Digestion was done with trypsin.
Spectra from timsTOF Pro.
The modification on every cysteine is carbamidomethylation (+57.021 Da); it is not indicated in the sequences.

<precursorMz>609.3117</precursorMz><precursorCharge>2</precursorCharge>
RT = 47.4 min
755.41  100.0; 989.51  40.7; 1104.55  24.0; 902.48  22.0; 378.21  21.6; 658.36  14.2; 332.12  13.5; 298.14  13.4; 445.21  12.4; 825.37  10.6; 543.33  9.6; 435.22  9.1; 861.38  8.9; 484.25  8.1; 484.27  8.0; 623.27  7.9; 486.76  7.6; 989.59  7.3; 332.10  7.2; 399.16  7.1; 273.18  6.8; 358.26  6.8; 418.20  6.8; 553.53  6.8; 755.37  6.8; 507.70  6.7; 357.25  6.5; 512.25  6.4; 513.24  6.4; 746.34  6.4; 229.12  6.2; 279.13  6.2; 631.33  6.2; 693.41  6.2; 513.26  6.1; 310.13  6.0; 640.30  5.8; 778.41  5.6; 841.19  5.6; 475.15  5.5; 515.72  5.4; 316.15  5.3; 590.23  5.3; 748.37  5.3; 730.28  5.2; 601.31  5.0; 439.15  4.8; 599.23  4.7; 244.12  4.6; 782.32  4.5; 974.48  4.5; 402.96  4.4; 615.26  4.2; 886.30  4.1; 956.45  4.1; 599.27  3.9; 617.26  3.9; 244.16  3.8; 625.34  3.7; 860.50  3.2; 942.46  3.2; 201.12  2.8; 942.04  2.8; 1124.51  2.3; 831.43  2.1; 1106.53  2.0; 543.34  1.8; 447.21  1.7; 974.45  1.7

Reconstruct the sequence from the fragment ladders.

The precursor ion at m/z 609.3117 carries charge 2+, so its neutral mass is 1216.609 Da.

y ladder from the C-terminus, baseline water + proton = 19.018:
y2 244.16: +225.14 = a gap that may be K + P (this step gives no order)
y3 357.25: +113.09 = L/I
y4 543.33: +186.08 = W
y5 658.36: +115.03 = D
y6 755.41: +97.05 = P
y7 902.48: +147.07 = F
y8 989.51: +87.03 = S
y9 1104.55: +115.04 = D
From the last y ion up to MH+: 113.07 = L/I

Starting from a proton (1.007), the b series reads from the N-terminus:
b2 229.12: +228.11 = a gap that may be D + L/I, or E + V, or M + P (this step gives no order)
b3 316.15: +87.03 = S
b(n) 861.38: +545.23 = a stretch of undetermined residues
b(n) 974.45: +113.07 = L/I
Last b -> MH+ - H2O (whole peptide): 225.16 = a gap that may be K + P (this step gives no order)

What the steps support is LDSFPDWL<gap 225.14>; they leave the rest open. Leu and Ile weigh the same, so both are written L.

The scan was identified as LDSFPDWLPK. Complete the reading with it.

225.14: PK, 225.148 by calculation
Peptide mass: 1216.613 Da (calculated).

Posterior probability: 99%
Interpreted peaks:
  244.16 y2
  357.25 y3
  543.33 y4
  658.36 y5
  755.41 y6
  378.21 y6^2
  902.48 y7
  989.51 y8
  1104.55 y9
  229.12 b2
  316.15 b3
  861.38 b7
  974.45 b8
  298.14 b3-18
  445.21 b4-18
  956.45 b8-18
  201.12 a2
  512.25 PDWL internal